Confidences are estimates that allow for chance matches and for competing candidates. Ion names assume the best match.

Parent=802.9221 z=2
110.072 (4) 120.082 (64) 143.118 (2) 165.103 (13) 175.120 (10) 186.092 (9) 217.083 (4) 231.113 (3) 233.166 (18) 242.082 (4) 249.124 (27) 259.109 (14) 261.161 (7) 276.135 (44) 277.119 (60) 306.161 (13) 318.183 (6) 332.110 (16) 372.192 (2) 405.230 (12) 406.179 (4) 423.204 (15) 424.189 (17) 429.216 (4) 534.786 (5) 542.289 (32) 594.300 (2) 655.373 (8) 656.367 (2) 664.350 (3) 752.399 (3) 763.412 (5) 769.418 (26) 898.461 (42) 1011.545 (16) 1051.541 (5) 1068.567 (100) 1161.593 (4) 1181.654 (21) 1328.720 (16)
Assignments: y_9 = 1068.57; imm F = 120.08; b_2 = 277.12; y_7 = 898.46; y_4 = 542.29; a_2 = 249.12; y_6 = 769.42; y_10 = 1181.65; internal FI-CO = 233.17; b_3 = 424.19; y_11 = 1328.72; y_8 = 1011.55; b_2-H2O = 259.11; y_2 = 306.16; y_3 = 405.23; y_1 = 175.12; y_5 = 655.37; internal FI = 261.16; internal FIG = 318.18; y_9(2+) = 534.79; y_9-NH3 = 1051.54; imm H = 110.07; b_3-H2O = 406.18; b_5 = 594.30
Plausible peptides: {"FQ(+0.98)FIGIENIHVMR": "about even", "FQFIGIENIHVMR via the M+1 peak": "less likely"}
A deamidated peptide is hard to tell from a heavier isotope of the unmodified one.
Observed mass: 1603.830 Da

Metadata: Species sampled: Homo sapiens. Proteins were proteolysed with trypsin. Tandem mass spectra were obtained by HCD.